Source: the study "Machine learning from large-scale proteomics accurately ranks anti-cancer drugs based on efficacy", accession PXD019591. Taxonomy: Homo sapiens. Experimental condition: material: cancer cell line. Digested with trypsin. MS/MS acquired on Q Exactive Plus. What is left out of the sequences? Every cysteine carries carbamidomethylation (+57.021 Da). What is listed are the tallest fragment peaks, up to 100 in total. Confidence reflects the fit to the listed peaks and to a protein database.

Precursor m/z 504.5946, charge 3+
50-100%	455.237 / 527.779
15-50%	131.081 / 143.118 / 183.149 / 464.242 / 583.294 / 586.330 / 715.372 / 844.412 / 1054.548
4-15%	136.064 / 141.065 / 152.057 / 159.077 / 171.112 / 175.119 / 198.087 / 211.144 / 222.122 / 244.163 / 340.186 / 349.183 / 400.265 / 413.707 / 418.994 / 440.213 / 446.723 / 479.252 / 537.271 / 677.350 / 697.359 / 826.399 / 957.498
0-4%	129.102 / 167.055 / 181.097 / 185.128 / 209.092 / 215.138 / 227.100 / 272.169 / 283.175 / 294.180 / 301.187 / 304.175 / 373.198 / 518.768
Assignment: GTGLEPLEEGERPK
Probability: 99%
PTMs: none; Formula: C64H106N18O24; Theoretical neutral mass: 1510.7627 Da; Precursor error: -0.5 ppm; Explained intensity: 67%; Backbone bonds with an ion: 8 of 13; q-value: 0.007; Organism: Homo sapiens; Precursor neutral mass: 1510.762 Da; Order not shown by the fragments: G1-T2, G3-E5, G10-E11, P13-K14
Fragment annotation: 244.163 y2, 400.265 y3, 586.330 y5, 715.372 y6, 844.412 y7, 957.498 y8, 479.252 y8^2+, 1054.548 y9, 527.779 y9^2+, 677.350 y12^2+, 159.077 b2, 129.102 y1-18, 697.359 y6-18, 349.183 y6-18^2+, 826.399 y7-18, 413.707 y7-18^2+, 518.768 y9-18^2+, 583.294 y10-18^2+, 141.065 b2-18, 198.087 b3-18, 440.213 b5-18, 131.081 a2, 143.118 internal-GL-28, 171.112 internal-GL, 183.149 internal-PL-28, 209.092 internal-EP-18, 211.144 internal-PL, 227.100 internal-EP, 340.186 internal-LEP